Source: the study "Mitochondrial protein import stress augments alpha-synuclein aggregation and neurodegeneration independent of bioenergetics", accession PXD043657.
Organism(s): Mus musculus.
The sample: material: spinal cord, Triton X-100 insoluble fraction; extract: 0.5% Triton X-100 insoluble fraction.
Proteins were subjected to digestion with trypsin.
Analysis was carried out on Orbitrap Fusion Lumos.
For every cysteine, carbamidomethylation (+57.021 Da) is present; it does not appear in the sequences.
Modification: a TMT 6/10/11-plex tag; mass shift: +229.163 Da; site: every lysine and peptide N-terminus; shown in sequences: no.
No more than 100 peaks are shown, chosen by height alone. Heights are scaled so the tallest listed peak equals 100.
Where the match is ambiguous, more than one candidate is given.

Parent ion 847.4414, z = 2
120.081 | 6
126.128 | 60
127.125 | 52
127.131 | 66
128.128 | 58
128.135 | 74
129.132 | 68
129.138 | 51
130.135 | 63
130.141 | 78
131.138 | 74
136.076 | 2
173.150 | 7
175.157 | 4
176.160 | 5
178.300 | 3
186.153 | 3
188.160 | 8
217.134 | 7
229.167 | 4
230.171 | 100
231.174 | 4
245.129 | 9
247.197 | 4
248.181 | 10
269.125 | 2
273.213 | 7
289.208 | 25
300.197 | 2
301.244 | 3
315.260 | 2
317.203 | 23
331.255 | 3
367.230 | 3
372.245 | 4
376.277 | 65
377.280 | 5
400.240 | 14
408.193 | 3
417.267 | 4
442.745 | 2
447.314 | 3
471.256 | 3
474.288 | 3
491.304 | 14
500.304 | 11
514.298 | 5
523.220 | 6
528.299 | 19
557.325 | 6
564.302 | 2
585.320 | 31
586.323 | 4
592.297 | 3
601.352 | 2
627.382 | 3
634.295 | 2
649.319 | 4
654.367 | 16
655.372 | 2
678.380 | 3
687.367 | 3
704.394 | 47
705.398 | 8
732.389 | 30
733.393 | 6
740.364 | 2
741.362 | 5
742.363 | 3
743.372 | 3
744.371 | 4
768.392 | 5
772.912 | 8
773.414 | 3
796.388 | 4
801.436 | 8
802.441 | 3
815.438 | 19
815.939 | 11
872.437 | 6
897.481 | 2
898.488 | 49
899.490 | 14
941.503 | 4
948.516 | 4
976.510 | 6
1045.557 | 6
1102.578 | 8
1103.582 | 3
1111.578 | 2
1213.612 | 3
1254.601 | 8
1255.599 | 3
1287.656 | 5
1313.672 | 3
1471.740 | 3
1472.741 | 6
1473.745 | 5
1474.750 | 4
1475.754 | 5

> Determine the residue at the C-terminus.
That is lysine (K).

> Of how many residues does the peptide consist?
The peptide is 10 residues long.

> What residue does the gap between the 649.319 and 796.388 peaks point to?
The difference is 147.069, which corresponds to phenylalanine (F), residue mass 147.068.

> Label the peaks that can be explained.
376.277	y1
491.304	y2
654.367	y3
801.436	y4
898.488	y5
1045.557	y6
1102.578	y7
317.203	b1
592.297	b3
649.319	b4
796.388	b5
1213.612	y8-NH3
1313.672	y9-CH4SO
400.240	b2-CH4SO
528.299	b3-CH4SO
585.320	b4-CH4SO
732.389	b5-CH4SO
976.510	b7-CH4SO
1254.601	b9-CH4SO
289.208	a1
564.302	a3
768.392	a5
815.438	precursor-CH4SO++
408.193	internal-PFY
523.220	internal-PFYD
120.081	imm. F
136.076	imm. Y
230.171	whole tag
126.128	reporter
127.125	reporter
127.131	reporter
128.128	reporter
128.135	reporter
129.132	reporter
129.138	reporter
130.135	reporter
130.141	reporter
131.138	reporter
231.174	whole tag 13C
377.280	y1 13C
586.323	b4-CH4SO 13C
655.372	y3 13C
733.393	b5-CH4SO 13C
802.441	y4 13C
815.939	precursor-CH4SO++ 13C
899.490	y5 13C
1103.582	y7 13C
1255.599	b9-CH4SO 13C

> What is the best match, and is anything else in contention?
SM[+15.9949]QGFPFYDK (99%)